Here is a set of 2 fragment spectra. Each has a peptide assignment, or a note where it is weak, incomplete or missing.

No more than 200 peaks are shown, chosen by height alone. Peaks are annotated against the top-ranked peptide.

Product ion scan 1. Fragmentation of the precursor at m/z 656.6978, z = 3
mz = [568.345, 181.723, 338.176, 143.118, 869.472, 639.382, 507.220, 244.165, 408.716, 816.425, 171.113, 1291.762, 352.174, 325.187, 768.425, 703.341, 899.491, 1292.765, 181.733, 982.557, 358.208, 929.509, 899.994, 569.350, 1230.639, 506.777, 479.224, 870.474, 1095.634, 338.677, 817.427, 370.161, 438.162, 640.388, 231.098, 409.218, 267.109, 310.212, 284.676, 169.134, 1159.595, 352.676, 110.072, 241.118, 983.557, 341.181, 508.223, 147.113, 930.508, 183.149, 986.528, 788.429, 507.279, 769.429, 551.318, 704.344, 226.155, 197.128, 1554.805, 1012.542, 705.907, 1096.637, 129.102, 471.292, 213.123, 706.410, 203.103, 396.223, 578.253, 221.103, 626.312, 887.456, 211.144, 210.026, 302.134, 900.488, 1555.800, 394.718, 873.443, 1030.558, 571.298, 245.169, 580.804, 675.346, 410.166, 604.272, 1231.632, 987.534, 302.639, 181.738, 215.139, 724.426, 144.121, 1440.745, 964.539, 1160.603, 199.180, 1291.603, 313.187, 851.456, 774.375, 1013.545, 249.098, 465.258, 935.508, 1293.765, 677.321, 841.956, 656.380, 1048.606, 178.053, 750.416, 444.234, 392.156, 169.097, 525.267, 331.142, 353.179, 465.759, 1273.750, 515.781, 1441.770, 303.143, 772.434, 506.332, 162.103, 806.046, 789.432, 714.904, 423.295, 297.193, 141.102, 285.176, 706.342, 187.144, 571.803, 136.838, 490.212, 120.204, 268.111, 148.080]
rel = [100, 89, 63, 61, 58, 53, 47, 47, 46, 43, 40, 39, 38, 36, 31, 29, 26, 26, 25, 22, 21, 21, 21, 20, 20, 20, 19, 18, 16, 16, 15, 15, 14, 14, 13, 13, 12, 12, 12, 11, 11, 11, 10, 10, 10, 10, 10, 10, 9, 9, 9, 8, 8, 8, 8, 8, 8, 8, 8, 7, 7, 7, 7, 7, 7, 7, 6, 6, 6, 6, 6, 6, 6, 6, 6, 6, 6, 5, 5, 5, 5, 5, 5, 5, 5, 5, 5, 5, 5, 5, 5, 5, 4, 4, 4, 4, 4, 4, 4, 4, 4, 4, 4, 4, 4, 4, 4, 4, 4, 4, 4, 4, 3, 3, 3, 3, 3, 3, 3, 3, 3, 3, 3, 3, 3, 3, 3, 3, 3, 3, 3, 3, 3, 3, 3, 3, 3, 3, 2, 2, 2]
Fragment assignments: [(110.07, "Imm-H"), (129.10, "y1-H2O+"), (141.10, "internal AP-CO"), (143.12, "a2+"), (144.12, "a2+ isotope"), (147.11, "y1+"), (169.10, "internal AP"), (169.13, "internal PV-CO"), (171.11, "b2+"), (183.15, "internal PL-CO"), (187.14, "internal LT-CO"), (197.13, "internal PV"), (203.10, "internal TE-CO"), (211.14, "internal PL"), (213.12, "internal PE(me)-CO"), (215.14, "internal LT"), (226.16, "y2-H2O+"), (231.10, "internal TE"), (241.12, "internal PE(me)"), (244.17, "y2+"), (245.17, "y2+ isotope"), (249.10, "internal EH-H2O"), (267.11, "internal EH"), (268.11, "internal EH isotope"), (284.68, "y5++"), (285.18, "y5++ isotope"), (302.13, "internal TEA"), (310.21, "internal PVL"), (325.19, "internal PLN"), (341.18, "y3-NH3+"), (358.21, "y3+"), (370.16, "internal PE(me)E"), (392.16, "internal E(me)EH-H2O"), (396.22, "internal APLN"), (410.17, "internal E(me)EH"), (423.30, "internal PVLL"), (471.29, "y4+"), (507.22, "internal PE(me)EH"), (508.22, "internal PE(me)EH isotope"), (551.32, "y5-NH3+"), (568.35, "y5+"), (569.35, "y5+ isotope"), (604.27, "internal PE(me)EHP"), (639.38, "y6+"), (640.39, "y6+ isotope"), (677.32, "b6+"), (703.34, "internal PE(me)EHPV"), (704.34, "internal PE(me)EHPV isotope"), (705.91, "y13-H2O++"), (706.41, "y13-H2O++ isotope"), (750.42, "y7-H2O+"), (768.43, "y7+"), (769.43, "y7+ isotope"), (774.38, "b7+"), (841.96, "y15-H2O++"), (851.46, "y8-H2O+"), (869.47, "y8+"), (870.47, "y8+ isotope"), (873.44, "b8+"), (899.49, "y16++"), (899.99, "y16++ isotope"), (900.49, "y16++ 2nd isotope"), (964.54, "y9-H2O+"), (982.56, "y9+"), (983.56, "y9+ isotope"), (986.53, "b9+"), (987.53, "b9+ isotope"), (1095.63, "y10+"), (1096.64, "y10+ isotope"), (1273.75, "y12-H2O+"), (1291.76, "y12+"), (1292.77, "y12+ isotope"), (1293.77, "y12+ 2nd isotope")]
Candidates:
1. VAPE(me)EHPVLLTEAPLNPK - low
2. VAPEE(me)HPVLLTEAPLNPK - low
The doubt is over which residue is modified.

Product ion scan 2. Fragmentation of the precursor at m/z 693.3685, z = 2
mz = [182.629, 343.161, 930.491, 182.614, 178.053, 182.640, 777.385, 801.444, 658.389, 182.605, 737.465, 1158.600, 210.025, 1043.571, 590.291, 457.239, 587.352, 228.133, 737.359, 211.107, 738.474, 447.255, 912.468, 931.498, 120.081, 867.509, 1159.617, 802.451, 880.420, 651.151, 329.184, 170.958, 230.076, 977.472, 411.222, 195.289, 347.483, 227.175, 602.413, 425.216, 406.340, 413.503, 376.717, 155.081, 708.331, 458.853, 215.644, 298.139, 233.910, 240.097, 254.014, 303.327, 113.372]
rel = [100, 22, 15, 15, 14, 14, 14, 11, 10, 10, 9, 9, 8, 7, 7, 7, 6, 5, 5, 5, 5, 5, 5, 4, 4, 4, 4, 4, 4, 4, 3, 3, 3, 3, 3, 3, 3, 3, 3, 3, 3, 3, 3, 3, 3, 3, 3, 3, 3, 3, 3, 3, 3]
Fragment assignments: [(211.11, "b2-NH3+"), (228.13, "b2+"), (329.18, "y3-NH3+"), (343.16, "b3+"), (457.24, "y4-NH3+"), (587.35, "y5+"), (658.39, "y6+"), (801.44, "y7+"), (802.45, "y7+ isotope"), (912.47, "b8+"), (930.49, "y8+"), (931.50, "y8+ isotope"), (1043.57, "y9+"), (1158.60, "y10+")]
Candidates:
1. LNDLEE(me)ALQQAK - high
Mods: methylation on E6 | Theoretical neutral mass: 1384.7198 Da | Backbone bonds with an ion: 7 of 11 | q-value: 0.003 | Order taken from the database: L1-N2, Q9-K12

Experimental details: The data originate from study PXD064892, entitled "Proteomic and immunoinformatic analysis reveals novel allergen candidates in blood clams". Proteomic and immunoinformatic screening of two blood clam species (Anadara broughtonii and Tegillarca granosa) for novel allergen candidates. Clam proteins were separated on 2D gels, IgE-reactive spots detected with sera from shrimp-sensitized individuals were excised and identified by LC-MS/MS, and whole extracts were profiled in solution. Proteolysis: trypsin. Recorded on Orbitrap Exploris 240.